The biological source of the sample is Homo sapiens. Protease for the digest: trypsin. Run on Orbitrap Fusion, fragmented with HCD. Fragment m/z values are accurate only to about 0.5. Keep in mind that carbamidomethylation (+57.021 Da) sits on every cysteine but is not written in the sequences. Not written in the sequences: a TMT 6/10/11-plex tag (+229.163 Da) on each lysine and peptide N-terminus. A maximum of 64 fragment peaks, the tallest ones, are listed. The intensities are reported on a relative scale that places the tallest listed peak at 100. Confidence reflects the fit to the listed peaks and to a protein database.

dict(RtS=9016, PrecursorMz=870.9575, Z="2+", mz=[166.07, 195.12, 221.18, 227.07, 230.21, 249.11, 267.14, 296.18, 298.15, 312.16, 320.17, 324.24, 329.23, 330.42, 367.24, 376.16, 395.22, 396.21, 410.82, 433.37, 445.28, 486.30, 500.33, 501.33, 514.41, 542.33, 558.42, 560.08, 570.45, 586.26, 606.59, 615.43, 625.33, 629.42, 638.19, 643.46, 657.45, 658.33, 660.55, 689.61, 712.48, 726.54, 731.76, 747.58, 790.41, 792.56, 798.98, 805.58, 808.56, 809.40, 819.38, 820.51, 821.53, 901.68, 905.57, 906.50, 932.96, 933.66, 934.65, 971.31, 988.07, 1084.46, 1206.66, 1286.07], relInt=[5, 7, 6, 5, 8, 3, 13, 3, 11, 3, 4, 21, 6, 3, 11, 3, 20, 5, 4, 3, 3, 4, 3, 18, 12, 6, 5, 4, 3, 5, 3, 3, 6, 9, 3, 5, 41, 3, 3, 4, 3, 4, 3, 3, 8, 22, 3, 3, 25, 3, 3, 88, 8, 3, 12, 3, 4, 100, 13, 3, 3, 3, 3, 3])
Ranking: {"VGDGVYLPPEAFTF": "99%"}
Modifications: only the fixed ones
Elemental formula: C81[13C]4H122N15[15N]O23
Protein match: DNA (cytosine-5)-methyltransferase 1 (DNMT1, P26358)
Organism: Homo sapiens
Observed mass: 1739.900 Da
Termini: one end was not made by the enzyme
Residues whose order the peaks leave open: G2-D3, P8-F12
What each peak is: 166.07: y1 +F, 267.14: y2 +T, 808.56: y7, 1084.46: y9 +YL, 329.23: b1 +V, 501.33: b3 +GD, 558.42: b4 +G, 657.45: b5 +V, 820.51: b6 +Y, 933.66: b7 +L, 249.11: y2-H2O, 790.41: y7-H2O, 629.42: a5, 792.56: a6, 905.57: a7, 658.33: b5 isotope, 809.40: y7 isotope, 821.53: b6 isotope, 934.65: b7 isotope